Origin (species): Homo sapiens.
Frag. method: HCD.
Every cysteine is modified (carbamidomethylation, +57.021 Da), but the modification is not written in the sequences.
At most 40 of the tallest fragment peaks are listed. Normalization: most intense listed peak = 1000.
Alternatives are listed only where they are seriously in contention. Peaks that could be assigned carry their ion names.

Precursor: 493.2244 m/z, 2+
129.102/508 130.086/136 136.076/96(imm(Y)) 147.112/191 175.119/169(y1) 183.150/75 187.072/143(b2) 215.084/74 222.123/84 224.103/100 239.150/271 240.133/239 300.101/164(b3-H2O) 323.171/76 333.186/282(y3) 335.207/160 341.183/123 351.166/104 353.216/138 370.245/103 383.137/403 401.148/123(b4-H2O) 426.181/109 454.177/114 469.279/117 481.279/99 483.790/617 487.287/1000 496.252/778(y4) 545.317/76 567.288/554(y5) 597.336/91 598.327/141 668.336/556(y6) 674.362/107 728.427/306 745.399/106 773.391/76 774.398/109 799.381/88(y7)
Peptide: Q(+0.98)GMTAYGTR
How sure: 99%
Chemical formula: C40H64N12O15S | Calculated monoisotopic mass: 984.4335 Da | Intensity explained: 34% | Backbone bonds with an ion: 6 of 8 | From protein: Calponin-1 (CNN1, P51911) | Protein positions: 177-185 | Taxon: Homo sapiens | Precursor neutral mass: 984.434 Da | Residues the ladder does not order: Q1-G2, G7-T8